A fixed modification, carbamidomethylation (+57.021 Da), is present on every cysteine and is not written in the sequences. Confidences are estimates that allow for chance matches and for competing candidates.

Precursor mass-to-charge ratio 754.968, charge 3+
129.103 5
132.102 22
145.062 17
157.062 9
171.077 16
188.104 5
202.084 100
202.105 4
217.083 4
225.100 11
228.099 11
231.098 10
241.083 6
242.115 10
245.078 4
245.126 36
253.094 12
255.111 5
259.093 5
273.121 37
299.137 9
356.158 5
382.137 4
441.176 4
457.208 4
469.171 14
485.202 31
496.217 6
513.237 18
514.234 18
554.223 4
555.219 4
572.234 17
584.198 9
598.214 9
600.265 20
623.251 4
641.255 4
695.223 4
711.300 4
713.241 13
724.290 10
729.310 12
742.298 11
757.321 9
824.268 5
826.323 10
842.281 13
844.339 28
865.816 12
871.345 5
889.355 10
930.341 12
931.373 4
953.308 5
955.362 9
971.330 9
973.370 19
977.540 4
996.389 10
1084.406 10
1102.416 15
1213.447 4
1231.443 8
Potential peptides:
1) SGGAP[Oxidation]GAGGESSTEEEDESHDEL: leaning
Peak annotations:
129.103 5 ?
132.102 22 y1
145.062 17 b2
157.062 9 ?
171.077 16 int P[Oxidation]G
188.104 5 ?
202.084 100 b3
202.105 4 ?
217.083 4 int ES
225.100 11 int SH
228.099 11 ?
231.098 10 int TE
241.083 6 int EE-H2O
242.115 10 int GAP[Oxidation]
245.078 4 int ED
245.126 36 a4
253.094 12 int HD
255.111 5 b4-H2O
259.093 5 int EE
273.121 37 b4
299.137 9 int GGAP[Oxidation]
356.158 5 y6-H2O++
382.137 4 int HDE
441.176 4 ?
457.208 4 ?
469.171 14 int DESH
485.202 31 int P[Oxidation]GAGGE
496.217 6 b7-H2O
513.237 18 y4
514.234 18 b7
554.223 4 ?
555.219 4 ?
572.234 17 ?
584.198 9 ?
598.214 9 ?
600.265 20 y5
623.251 4 ?
641.255 4 ?
695.223 4 ?
711.300 4 y6-H2O
713.241 13 ?
724.290 10 ?
729.310 12 y6
742.298 11 ?
757.321 9 b10
824.268 5 ?
826.323 10 b11-H2O
842.281 13 ?
844.339 28 b11
865.816 12 ?
871.345 5 ?
889.355 10 ?
930.341 12 y18-H2O++
931.373 4 b12
953.308 5 ?
955.362 9 y8-H2O
971.330 9 ?
973.370 19 y8
977.540 4 ?
996.389 10 ?
1084.406 10 y9-H2O
1102.416 15 y9
1213.447 4 y10-H2O
1231.443 8 y10

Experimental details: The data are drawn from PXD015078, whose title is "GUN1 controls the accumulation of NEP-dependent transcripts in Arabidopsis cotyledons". Organism(s): Arabidopsis thaliana. Experimental condition: strain: Col-0; genotype: wild type; material: seedlings (cotyledons); treatment: lincomycin; time: 6 days after sowing; extract: soluble protein fraction. The peptides result from digestion with trypsin. The mass spectrometer was Q Exactive.